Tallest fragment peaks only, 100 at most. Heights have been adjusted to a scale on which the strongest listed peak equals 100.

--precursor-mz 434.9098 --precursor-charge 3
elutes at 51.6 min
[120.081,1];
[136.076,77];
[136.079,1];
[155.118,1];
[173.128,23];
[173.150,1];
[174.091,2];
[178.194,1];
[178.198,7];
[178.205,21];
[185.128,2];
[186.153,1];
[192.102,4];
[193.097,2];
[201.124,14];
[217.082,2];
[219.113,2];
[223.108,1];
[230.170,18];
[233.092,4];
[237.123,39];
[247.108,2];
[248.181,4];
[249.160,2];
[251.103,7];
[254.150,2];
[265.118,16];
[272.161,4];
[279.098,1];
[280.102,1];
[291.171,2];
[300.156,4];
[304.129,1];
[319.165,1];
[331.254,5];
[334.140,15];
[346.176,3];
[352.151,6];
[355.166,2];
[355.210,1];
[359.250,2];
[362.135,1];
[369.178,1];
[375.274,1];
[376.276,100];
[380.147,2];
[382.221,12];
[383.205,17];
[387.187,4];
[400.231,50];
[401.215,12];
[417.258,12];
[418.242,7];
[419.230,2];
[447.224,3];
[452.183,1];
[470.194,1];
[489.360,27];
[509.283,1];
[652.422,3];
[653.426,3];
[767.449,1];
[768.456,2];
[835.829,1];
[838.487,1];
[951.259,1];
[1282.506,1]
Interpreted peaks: y1 376.276, y2 489.360, y3 652.422, y4 767.449, y5 838.487, b2 265.118, b3 352.151, y1-17 359.250, b2-18 247.108, b3-18 334.140, b4-18 447.224, a2 237.123, int SL-28 173.128, int LA 185.128, int SL 201.124, int YS-28 223.108, int YS-18 233.092, int YS 251.103, int SLA-18 254.150, int SLA 272.161, int DY 279.098, int LAD 300.156, int SLAD 387.187, imm(Y) 136.076, tag ion 230.170
What it could be:
* TYSLADYLK(+229.16) | secure
Modifications: a TMT 6/10/11-plex tag on K9; Molecular formula: C58[13C]4H96N11[15N]O18; Calculated mass: 1301.7070 Da; Precursor mass error: +0.4 ppm; Matched intensity: 66%; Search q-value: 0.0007

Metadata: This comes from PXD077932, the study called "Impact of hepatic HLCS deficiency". Sample from Mus musculus. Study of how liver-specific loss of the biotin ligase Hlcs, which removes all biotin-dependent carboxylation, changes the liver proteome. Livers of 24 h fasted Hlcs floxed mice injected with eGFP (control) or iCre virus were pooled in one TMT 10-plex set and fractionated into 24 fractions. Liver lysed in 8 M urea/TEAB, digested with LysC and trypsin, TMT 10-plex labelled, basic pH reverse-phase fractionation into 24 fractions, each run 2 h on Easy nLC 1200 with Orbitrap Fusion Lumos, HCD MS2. Sample details: run type: fraction series; material: liver; genotype: Hlcs floxed; time: 24 h fasted; tmt mix: eGFP-injected control and iCre-injected Hlcs liver knockout; fraction: 2. Proteins were digested with trypsin. Spectra from Orbitrap Fusion Lumos, fragmentation method HCD.